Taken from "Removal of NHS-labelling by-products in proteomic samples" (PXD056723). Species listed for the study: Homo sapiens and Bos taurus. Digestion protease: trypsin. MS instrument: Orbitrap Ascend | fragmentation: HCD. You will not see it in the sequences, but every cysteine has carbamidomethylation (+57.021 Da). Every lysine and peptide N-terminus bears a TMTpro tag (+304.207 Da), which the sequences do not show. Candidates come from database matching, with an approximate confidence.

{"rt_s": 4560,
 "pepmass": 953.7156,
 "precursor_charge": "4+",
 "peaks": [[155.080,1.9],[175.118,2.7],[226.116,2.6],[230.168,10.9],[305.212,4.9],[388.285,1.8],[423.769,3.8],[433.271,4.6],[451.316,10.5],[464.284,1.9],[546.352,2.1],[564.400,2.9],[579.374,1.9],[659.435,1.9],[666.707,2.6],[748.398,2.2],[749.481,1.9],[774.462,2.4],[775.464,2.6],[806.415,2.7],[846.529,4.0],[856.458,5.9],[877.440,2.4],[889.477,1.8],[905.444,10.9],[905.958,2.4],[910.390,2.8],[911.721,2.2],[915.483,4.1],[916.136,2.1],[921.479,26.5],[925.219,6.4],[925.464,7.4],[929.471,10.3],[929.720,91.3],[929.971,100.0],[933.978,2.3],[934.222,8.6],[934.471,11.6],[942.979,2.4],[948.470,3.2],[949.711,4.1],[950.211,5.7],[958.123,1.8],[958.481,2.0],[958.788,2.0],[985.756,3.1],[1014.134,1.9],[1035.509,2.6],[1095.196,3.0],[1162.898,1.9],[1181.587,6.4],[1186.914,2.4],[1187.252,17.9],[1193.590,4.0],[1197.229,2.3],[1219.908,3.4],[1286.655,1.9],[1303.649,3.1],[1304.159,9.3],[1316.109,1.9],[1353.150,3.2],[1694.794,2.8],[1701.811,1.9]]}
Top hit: QLLDS[Phospho]DEEQEEDEGRNRAPELGAPGIQK
Chance of being right: 0.90
Modifications: phosphorylation on S5; Calculated mass: 3810.8559 Da; Mass error: -5.9 ppm; Intensity explained: 8%; Cleavages seen: 8 of 27; Protein: Protein timeless homolog (TIMELESS, Q9UNS1); Location: 1169-1196; Taxon: Homo sapiens; Residues the ladder does not order: S5-A23, G25-I26
Ions assigned:
  305.212 intact tag
  423.769 y5++
  433.271 b1
  451.316 y1
  546.352 b2
  579.374 y2
  659.435 b3
  749.481 y4
  774.462 b4
  846.529 y5